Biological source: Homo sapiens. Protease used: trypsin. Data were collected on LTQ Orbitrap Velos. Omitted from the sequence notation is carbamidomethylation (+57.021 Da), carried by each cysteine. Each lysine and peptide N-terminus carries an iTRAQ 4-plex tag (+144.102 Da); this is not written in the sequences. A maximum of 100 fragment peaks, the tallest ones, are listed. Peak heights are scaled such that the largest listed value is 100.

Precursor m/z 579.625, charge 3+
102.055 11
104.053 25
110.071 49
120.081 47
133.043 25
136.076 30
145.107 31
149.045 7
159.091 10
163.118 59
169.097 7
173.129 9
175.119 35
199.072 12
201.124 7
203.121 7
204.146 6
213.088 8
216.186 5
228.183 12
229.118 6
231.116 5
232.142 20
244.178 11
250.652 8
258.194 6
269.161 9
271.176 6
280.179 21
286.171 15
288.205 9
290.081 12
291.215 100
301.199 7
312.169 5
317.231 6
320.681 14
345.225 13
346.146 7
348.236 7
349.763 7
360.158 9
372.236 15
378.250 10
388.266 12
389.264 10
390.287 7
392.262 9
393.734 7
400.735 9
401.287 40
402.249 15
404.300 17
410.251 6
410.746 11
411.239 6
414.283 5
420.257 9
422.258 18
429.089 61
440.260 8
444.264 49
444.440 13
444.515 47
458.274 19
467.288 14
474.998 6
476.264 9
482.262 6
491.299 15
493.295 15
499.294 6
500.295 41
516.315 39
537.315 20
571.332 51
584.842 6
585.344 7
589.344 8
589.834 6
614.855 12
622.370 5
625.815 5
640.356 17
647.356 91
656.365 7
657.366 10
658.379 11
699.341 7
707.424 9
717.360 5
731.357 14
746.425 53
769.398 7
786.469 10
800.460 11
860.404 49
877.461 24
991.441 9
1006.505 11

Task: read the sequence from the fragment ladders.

The 3+ precursor at m/z 579.625 corresponds to a neutral mass of 1735.853 Da.

y ions read from the C-terminal end; the starting point is water plus a proton (19.018):
y1 175.119: +156.101 = R
y2 288.205: +113.086 = L/I
y3 401.287: +113.082 = L/I
y4 516.315: +115.028 = D
y5 647.356: +131.041 = M
y6 746.425: +99.069 = V
y7 877.461: +131.036 = M
y8 1006.505: +129.044 = E
From the end of the y ladder to the whole peptide (MH+): 730.36 = a stretch that the mass alone does not identify

The b series is read from the N-terminus and starts from a proton (1.007):
b1 244.178: +243.171 = V with the terminal +144.10
b2 372.236: +128.058 = Q
b3 500.295: +128.059 = Q
b4 571.332: +71.037 = A
b5 731.357: +160.025 = C(+57.02)
b6 860.404: +129.047 = E
b7 991.441: +131.037 = M

VQQACEMVMDILR, calculated mass 1735.854 Da, is the peptide that was matched. These steps cannot tell L from I.

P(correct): 99%
Fragment ions:
102.06: immonium E
104.05: immonium M
133.04: immonium C(cam)
175.12: y1
216.19: a1
244.18: b1
271.18: y2-NH3
288.21: y2
346.15: VMD internal
360.16: EMV internal
372.24: b2
401.29: y3
499.29: y4-NH3
500.30: b3
516.32: y4
571.33: b4
647.36: y5
731.36: b5
746.43: y6
860.40: b6
877.46: y7
991.44: b7
1006.51: y8